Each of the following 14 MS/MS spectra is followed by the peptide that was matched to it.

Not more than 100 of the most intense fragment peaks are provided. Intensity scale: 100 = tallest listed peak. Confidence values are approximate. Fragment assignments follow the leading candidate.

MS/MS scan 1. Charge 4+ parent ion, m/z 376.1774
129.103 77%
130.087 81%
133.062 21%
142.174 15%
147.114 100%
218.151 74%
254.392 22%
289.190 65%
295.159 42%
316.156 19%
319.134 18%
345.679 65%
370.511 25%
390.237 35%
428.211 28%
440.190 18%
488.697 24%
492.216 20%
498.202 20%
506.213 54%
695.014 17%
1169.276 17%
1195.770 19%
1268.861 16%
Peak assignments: y1 +K 147.114; y2 +A 218.151; y3 +A 289.190; y4 +T 390.237; b8²⁺ 506.213; y1-H2O 129.103; y1-NH3 130.087; b7-H2O²⁺ 440.190
Rank 1: DQQHHHNNTTAAK (confidence 0.90)
Chemical formula: C60H92N24O22
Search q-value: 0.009

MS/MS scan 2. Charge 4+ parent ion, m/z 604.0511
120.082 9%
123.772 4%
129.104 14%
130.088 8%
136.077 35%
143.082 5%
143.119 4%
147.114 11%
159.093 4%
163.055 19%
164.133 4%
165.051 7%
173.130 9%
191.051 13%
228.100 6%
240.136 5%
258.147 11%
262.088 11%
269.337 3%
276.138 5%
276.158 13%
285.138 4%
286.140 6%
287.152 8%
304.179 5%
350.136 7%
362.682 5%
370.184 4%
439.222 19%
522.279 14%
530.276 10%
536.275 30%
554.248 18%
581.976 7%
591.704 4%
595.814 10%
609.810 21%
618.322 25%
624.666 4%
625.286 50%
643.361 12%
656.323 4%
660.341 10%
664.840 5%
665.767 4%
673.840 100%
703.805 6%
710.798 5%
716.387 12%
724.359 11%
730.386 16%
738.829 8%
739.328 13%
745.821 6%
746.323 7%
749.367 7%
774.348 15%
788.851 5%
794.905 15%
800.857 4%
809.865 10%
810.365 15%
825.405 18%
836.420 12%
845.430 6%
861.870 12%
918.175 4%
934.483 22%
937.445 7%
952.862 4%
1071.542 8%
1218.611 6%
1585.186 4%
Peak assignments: y1 +K 147.114; y2 +E 276.158; y3 +Y 439.222; y4 +D 554.248; y5 +A 625.286; y6 +V 724.359; y6²⁺ 362.682; y7 +T 825.405; b2 +FR 304.179; b4 +PE 530.276; b5 +L 643.361; b7 +YQ 934.483; b8 +H 1071.542; b8²⁺ 536.275; b9 +F 1218.611; b9²⁺ 609.810; b10²⁺ +Q 673.840; b11²⁺ +I 730.386; b12²⁺ +E 794.905; b13²⁺ +T 845.430; y1-H2O 129.104; y1-NH3 130.088; y2-H2O 258.147; b2-NH3 287.152; b10-H2O²⁺ 664.840; b13-H2O²⁺ 836.420; int(FQ) 276.138; int(HF) 285.138; int(VAD) 286.140; int(ADY) 350.136; immonium F 120.082; immonium Y 136.077
Rank 1: FRPELYQHFQIETVADYEK (confidence 0.99)
Chemical formula: C112H161N27O33
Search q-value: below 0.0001

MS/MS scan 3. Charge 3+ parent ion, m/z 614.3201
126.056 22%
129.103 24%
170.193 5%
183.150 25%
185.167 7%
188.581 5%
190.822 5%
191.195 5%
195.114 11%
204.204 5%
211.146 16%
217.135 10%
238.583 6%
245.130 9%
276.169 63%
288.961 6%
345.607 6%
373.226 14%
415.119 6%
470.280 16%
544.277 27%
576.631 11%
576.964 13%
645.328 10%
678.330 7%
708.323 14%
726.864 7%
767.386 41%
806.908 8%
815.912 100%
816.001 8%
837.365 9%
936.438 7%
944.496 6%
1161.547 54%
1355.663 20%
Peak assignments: y2 +TR 276.169; y6 708.323; y7 +E 837.365; y8 +V 936.438; y10 +PQ 1161.547; y11²⁺ +K 645.328; y13²⁺ +PF 767.386; y14²⁺ +P 815.912; y14³⁺ 544.277; y15³⁺ +P 576.631; b2 +IP 211.146; y14-H2O²⁺ 806.908; a2 183.150; int(PP) 195.114; int(PF-CO) 217.135; int(PF) 245.130; int(PFK) 373.226; int(PPFK) 470.280; y15³⁺ iso1 576.964
Rank 1: IPPPFKPQVESETDTR (confidence 0.99)
Chemical formula: C82H129N21O27
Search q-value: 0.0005

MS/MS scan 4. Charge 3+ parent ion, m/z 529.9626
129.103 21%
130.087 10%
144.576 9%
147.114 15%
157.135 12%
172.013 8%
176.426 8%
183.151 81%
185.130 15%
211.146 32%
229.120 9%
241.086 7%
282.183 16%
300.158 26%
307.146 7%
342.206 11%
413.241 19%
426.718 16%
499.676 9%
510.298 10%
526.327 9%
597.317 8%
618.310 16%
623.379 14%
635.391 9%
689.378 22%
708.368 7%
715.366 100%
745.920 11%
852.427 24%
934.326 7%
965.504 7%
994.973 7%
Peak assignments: y1 +K 147.114; y6 618.310; y7 +P 715.366; y8 +H 852.427; y8²⁺ 426.718; y9 +L 965.504; y11²⁺ +DL 597.317; y13²⁺ +AI 689.378; y14²⁺ +L 745.920; b2 +PL 211.146; b3 +A 282.183; b5 +ID 510.298; b6 +L 623.379; y1-H2O 129.103; y1-NH3 130.087; a2 183.151; int(LA-CO) 157.135; int(LA) 185.130; int(ID) 229.120; int(AID) 300.158; int(IDL) 342.206; int(LAID) 413.241
Rank 1: PLAIDLLHPSPASEK (confidence 0.99)
Chemical formula: C72H118N18O22
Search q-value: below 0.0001

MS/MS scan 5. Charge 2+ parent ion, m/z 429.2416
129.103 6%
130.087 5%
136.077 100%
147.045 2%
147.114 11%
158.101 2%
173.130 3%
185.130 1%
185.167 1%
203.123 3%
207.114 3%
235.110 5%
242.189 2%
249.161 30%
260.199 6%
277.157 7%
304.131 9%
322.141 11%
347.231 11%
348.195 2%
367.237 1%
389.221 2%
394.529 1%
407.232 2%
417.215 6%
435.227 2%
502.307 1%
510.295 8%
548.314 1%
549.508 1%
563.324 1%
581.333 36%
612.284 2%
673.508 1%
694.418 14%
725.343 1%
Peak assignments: y1 +K 147.114; y2 +I 260.199; y3 +S 347.231; y4 +Y 510.295; y5 +A 581.333; y6 +L 694.418; b2 +YL 277.157; b3 +A 348.195; y1-H2O 129.103; y1-NH3 130.087; y2-H2O 242.189; y5-H2O 563.324; a2 249.161; int(LA) 185.130; int(AY-CO) 207.114; int(AY) 235.110; int(AYS-H2O) 304.131; int(AYS) 322.141; int(LAYS) 435.227; immonium Y 136.077
Rank 1: YLAYSIK (confidence 0.99)
Chemical formula: C42H64N8O11
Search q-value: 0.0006

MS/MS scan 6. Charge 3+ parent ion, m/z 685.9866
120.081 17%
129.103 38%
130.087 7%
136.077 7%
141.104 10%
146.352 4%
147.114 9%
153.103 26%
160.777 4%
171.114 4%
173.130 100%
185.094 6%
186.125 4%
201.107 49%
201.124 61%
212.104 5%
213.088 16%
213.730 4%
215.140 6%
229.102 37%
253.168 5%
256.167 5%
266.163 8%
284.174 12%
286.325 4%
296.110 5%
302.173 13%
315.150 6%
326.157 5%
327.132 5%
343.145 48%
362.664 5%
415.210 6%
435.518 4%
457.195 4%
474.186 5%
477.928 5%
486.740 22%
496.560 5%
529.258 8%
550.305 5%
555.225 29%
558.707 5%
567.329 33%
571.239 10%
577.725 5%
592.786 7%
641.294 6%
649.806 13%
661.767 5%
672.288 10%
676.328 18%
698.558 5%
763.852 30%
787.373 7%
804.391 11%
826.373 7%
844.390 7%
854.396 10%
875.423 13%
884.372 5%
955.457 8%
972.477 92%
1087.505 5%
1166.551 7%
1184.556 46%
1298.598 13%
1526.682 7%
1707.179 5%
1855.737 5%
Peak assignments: y1 +K 147.114; y2 +H 284.174; y3 +M 415.210; y4 +N 529.258; y5 +F 676.328; y6 +Q 804.391; y7 +A 875.423; y8 +P 972.477; y8²⁺ 486.740; y9 +D 1087.505; y10 +P 1184.556; y10²⁺ 592.786; y11 +N 1298.598; y11²⁺ 649.806; y13 +PM 1526.682; y13²⁺ 763.852; b2 +SL 201.124; b3 +T 302.173; y1-H2O 129.103; y1-NH3 130.087; y2-H2O 266.163; y8-NH3 955.457; y10-H2O 1166.551; y11-NH3²⁺ 641.294; b8-H2O 854.396; a2 173.130; int(PD-CO) 185.094; int(PM-CO) 201.107; int(NP) 212.104; int(PD) 213.088; int(LT) 215.140; int(PM) 229.102; int(PMP) 326.157; int(NPD) 327.132; int(PMN) 343.145; int(PMPM) 457.195; int(MPMN) 474.186; int(PMNPD) 555.225; int(PMPMN) 571.239; immonium F 120.081
Rank 1: SLTPMPMNPDPAQFNMHK (confidence 0.99)
Chemical formula: C89H138N24O26S3
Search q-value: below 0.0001

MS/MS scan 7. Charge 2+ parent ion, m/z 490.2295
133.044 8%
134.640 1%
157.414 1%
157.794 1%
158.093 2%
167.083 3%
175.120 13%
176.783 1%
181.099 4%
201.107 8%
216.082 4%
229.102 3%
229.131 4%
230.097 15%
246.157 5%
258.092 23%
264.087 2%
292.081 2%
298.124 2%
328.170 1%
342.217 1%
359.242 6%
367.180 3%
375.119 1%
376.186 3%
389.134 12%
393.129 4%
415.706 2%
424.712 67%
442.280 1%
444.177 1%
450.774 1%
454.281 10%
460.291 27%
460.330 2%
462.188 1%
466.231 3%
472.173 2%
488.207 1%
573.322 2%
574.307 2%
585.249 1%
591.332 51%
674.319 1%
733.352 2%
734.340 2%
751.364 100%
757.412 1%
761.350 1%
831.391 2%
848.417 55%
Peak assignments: y1 +R 175.120; y2 +A 246.157; y3 +I 359.242; y4 +T 460.291; y5 +M 591.332; y6 +C(+57.02) 751.364; y6²⁺ 376.186; y7 +P 848.417; y7²⁺ 424.712; b2 +MP 229.102; b3 +C(+57.02) 389.134; y1-NH3 158.093; y2-NH3 229.131; y3-NH3 342.217; y4-H2O 442.280; y5-H2O 573.322; y5-NH3 574.307; y6-H2O 733.352; y6-NH3 734.340; y6-H2O²⁺ 367.180; y7-NH3 831.391; y7-H2O²⁺ 415.706; a2 201.107; int(PC(+57.02)-CO) 230.097; int(PC(+57.02)) 258.092; int(C(+57.02)M-CO) 264.087; int(C(+57.02)M) 292.081; int(C(+57.02)MT-H2O) 375.119; int(C(+57.02)MT) 393.129; immonium C(cam) 133.044
Rank 1: MPC(+57.02)MTIAR (confidence 0.99)
Chemical formula: C39H70N12O11S3
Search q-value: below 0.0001

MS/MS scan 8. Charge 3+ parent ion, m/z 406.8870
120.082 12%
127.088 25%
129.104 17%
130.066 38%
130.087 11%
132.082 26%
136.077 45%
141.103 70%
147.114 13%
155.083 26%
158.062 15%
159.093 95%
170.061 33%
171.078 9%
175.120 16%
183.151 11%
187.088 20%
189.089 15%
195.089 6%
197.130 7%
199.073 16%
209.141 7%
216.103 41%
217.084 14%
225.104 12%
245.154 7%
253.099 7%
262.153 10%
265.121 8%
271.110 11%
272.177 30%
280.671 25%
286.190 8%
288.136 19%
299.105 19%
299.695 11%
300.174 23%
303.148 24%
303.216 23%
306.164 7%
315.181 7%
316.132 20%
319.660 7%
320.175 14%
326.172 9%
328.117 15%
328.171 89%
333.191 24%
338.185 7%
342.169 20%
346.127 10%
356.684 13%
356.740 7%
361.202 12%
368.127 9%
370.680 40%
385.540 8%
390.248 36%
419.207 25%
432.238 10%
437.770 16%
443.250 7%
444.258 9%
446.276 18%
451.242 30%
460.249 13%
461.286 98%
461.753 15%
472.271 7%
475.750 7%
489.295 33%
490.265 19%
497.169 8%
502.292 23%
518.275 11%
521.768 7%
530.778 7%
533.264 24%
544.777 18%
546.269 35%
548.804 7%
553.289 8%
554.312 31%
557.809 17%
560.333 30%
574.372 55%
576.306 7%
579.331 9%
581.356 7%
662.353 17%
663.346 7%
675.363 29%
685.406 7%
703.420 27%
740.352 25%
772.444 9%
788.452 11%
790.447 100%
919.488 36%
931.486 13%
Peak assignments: y1 +K 147.114; y2 +R 303.216; y3 +S 390.248; y4 +A 461.286; y5 +L 574.372; y6 +E 703.420; y7 +S 790.447; y8 +E 919.488; y8²⁺ 460.249; y9²⁺ +W 553.289; b2 +IW 300.174; y1-H2O 129.104; y1-NH3 130.087; y2-NH3 286.190; y4-NH3 444.258; y6-H2O 685.406; y7-H2O 772.444; y8-H2O²⁺ 451.242; y9-NH3²⁺ 544.777; a2 272.177; int(ASR) 315.181; int(ESE-H2O) 328.117; int(ESE) 346.127; immonium W 159.093
Rank 1: IWESELASRK (confidence 0.99)
Chemical formula: C54H87N15O17
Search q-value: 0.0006

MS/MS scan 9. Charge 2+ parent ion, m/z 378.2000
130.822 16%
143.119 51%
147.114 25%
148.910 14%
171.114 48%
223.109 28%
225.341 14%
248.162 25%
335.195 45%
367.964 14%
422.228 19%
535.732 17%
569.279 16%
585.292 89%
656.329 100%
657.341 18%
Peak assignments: y1 +K 147.114; y2 +T 248.162; y3 +S 335.195; y5 +SY 585.292; y6 +A 656.329; b2 +VA 171.114; a2 143.119
Rank 1: VASYSTK (confidence 0.99)
Chemical formula: C33H54N8O12
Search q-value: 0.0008

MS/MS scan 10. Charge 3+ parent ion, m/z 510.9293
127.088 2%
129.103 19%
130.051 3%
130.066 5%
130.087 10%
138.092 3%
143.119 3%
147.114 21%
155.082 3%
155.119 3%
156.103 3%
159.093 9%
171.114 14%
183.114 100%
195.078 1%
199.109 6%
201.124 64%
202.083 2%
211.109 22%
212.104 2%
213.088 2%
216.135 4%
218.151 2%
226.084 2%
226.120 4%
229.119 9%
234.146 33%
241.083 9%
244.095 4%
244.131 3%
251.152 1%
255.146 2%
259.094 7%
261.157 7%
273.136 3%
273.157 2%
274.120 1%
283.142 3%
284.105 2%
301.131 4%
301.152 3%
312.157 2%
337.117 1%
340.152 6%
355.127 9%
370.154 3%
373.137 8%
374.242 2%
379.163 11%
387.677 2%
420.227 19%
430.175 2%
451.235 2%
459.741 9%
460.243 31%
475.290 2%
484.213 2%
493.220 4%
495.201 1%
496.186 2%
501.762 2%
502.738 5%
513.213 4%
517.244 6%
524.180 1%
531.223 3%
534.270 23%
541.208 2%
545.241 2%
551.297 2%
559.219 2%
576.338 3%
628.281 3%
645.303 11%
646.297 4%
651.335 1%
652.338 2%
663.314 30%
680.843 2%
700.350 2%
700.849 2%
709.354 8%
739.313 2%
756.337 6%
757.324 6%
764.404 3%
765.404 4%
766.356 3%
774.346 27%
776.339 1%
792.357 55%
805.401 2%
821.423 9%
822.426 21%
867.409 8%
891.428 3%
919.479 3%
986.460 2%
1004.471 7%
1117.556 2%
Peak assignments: y1 +K 147.114; y2 +A 218.151; y7 651.335; y8 +D 766.356; y9 +T 867.409; y10 +H 1004.471; y10²⁺ 502.738; y11 +I 1117.556; y13²⁺ +SV 652.338; y14²⁺ +G 680.843; y15²⁺ +G 709.354; b2 +LG 171.114; y1-H2O 129.103; y1-NH3 130.087; y2-NH3 201.124; y10-H2O 986.460; y15-H2O²⁺ 700.350; a2 143.119; y15-H2O²⁺ iso1 700.849
Rank 1: LGGSVIHTDATSSSAK (confidence 0.99)
Chemical formula: C63H107N19O25
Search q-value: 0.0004

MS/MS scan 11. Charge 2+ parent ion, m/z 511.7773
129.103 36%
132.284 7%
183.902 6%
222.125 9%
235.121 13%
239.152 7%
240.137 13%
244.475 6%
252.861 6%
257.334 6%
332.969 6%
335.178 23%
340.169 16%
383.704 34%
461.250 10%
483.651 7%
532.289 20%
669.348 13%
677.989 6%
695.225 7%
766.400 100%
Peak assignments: y4 461.250; y5 +A 532.289; y6 +H 669.348; y6²⁺ 335.178; y7 +P 766.400; y7²⁺ 383.704; y4-H2O²⁺ 222.125; b2-H2O 239.152; b2-NH3 240.137; int(PH) 235.121
Rank 1: KQPHASAQR (confidence 0.99)
Chemical formula: C42H71N17O13
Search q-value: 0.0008

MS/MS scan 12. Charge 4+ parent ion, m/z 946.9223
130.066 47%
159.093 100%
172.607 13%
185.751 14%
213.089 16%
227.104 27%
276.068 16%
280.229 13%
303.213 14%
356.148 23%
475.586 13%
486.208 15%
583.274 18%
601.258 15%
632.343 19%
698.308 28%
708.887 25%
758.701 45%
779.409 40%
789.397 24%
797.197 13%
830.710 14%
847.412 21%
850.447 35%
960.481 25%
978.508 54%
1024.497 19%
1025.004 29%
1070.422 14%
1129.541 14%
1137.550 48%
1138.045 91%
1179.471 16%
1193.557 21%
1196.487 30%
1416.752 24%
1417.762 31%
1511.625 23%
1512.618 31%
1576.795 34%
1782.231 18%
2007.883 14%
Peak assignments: y2 +RK 303.213; y5 +EEA 632.343; y6 +F 779.409; y7 +A 850.447; y8 +Q 978.508; y12 1416.752; y12²⁺ 708.887; y13 +C(+57.02) 1576.795; y17²⁺ 1024.497; y19²⁺ +PE 1137.550; y19³⁺ 758.701; b10 1196.487; b12 +WE 1511.625; y8-H2O 960.481; y20-NH3²⁺ 1193.557; b10-NH3 1179.471; int(PD) 213.089; int(EP) 227.104; int(DC(+57.02)) 276.068; int(EPE) 356.148; int(LDC(+57.02)P) 486.208; int(PEENL) 583.274; int(PEENLD) 698.308; immonium W 159.093; y17²⁺ iso1 1025.004; y19²⁺ iso1 1138.045; y12 iso1 1417.762; b12 iso1 1512.618
Rank 1: WKGYSDEDNTWEPEENLDC(+57.02)PDLIQAFEEARK (confidence 0.90)
Chemical formula: C165H238N42O59S
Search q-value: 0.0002

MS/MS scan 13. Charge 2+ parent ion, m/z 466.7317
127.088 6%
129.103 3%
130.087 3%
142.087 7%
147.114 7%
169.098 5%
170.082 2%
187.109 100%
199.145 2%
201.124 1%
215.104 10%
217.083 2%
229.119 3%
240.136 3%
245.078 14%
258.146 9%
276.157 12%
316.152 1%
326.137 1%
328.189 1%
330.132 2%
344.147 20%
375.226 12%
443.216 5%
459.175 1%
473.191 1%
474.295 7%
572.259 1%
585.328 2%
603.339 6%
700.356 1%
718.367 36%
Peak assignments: y1 +K 147.114; y2 +E 276.157; y3 +V 375.226; y4 +V 474.295; y5 +E 603.339; y6 +D 718.367; b2 +DV 215.104; b3 +D 330.132; b4 +E 459.175; y1-H2O 129.103; y1-NH3 130.087; y2-H2O 258.146; y5-H2O 585.328; y6-H2O 700.356; a2 187.109; int(VV) 199.145; int(EV-CO) 201.124; int(DE-CO) 217.083; int(EV) 229.119; int(DE) 245.078; int(VDE-H2O) 326.137; int(EVV) 328.189; int(VDE) 344.147; int(VDEV) 443.216
Rank 1: DVDEVVEK (confidence 0.99)
Chemical formula: C39H65N9O17
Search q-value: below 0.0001

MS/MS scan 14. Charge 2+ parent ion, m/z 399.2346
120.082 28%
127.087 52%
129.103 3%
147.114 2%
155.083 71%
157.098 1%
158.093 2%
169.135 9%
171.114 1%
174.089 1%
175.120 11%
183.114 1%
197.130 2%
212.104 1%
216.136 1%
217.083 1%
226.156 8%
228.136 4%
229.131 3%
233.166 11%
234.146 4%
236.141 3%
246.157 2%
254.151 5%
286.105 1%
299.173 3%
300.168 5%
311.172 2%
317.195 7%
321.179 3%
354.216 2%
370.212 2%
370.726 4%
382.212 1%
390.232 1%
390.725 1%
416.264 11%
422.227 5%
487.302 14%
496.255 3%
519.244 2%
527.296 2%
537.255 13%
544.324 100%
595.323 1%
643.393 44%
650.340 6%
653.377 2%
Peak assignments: y1 +R 175.120; y2 +A 246.157; y3 +A 317.195; y4 +V 416.264; y5 +A 487.302; y6 +G 544.324; y7 +V 643.393; y8²⁺ +P 370.726; b2 +GP 155.083; b3 +V 254.151; b4 +G 311.172; b5 +A 382.212; y1-NH3 158.093; y2-NH3 229.131; y3-NH3 300.168; y6-NH3 527.296; b3-H2O 236.141; a2 127.087; a3 226.156; a5 354.216; precursor-H2O²⁺ 390.232; precursor-NH3²⁺ 390.725; int(VG-CO) 129.103; int(VG) 157.098; int(PV-CO) 169.135; int(AV) 171.114; int(PV) 197.130; int(VGA) 228.136; int(GAVA) 299.173
Rank 1: GPVGAVAAR (confidence 0.99)
Chemical formula: C34H60N12O10
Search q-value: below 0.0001

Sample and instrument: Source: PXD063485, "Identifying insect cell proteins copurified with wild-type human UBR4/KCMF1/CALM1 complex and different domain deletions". The sample derives from Trichoplusia ni. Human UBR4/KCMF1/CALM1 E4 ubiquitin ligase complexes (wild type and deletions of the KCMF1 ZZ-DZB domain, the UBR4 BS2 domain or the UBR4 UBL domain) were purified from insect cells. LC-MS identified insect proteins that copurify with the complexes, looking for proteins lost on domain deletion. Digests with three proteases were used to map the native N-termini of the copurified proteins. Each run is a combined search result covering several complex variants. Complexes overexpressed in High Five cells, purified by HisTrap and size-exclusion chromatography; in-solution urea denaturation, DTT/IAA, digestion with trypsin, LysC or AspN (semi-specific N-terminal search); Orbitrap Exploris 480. Sample conditions: strain: High Five cells; material: purified recombinant human UBR4/KCMF1/CALM1 complex with copurified insect proteins; extract: HisTrap affinity and size-exclusion purification. Enzymatic digestion was performed using trypsin. Recorded with HCD fragmentation (instrument: Orbitrap Exploris 480).